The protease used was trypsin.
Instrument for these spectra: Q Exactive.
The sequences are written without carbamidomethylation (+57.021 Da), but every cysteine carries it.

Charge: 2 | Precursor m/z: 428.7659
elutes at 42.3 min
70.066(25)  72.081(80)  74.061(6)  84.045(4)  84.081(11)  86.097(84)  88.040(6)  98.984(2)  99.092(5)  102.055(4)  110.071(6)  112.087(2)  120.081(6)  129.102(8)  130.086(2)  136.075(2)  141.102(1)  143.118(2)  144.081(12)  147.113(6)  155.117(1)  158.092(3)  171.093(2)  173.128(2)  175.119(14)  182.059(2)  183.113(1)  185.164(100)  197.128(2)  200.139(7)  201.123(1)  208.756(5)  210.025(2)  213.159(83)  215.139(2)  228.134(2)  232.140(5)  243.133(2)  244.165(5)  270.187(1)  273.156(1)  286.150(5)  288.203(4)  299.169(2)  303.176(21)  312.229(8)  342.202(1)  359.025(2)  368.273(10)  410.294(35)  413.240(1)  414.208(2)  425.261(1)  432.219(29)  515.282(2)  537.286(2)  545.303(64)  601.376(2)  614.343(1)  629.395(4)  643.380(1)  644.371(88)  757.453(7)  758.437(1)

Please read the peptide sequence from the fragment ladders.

The uncharged mass of the precursor at m/z 428.7659 (2+) is 855.517 Da.

y ions in order from the C-terminus, measured from water plus a proton (19.018):
y1 175.119: +156.101 = R
y2 232.140: +57.021 = G
y3 303.176: +71.036 = A
y4 432.219: +129.043 = E
y5 545.303: +113.084 = L/I
y6 644.371: +99.068 = V
y7 757.453: +113.082 = L/I
Whole peptide (MH+) minus the last y ion: 99.07 = V

Stepping through the b ions from the N-terminus, beginning from a proton (1.007):
b2 213.159: +212.152 = a gap (could be L/I + V, in either order)
b3 312.229: +99.070 = V

The assignment is VLVLEAGR, and calculation gives its mass as 855.518 Da. Telling L from I takes more than these masses.

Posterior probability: 99%
Explained peaks: y1 175.119, y2 232.140, y3 303.176, y4 432.219, y5 545.303, y5^2 273.156, y6 644.371, y7 757.453, b2 213.159, b3 312.229, y1-NH3 158.092, y3-NH3 286.150, y4-H2O 414.208, a2 185.164, internal LE-CO 215.139, internal LE 243.133, internal VLE 342.202, internal VLEA 413.240, V immonium 72.081, E-H2O immonium 84.045, L/I immonium 86.097, E immonium 102.055, R-NH3 immonium 112.087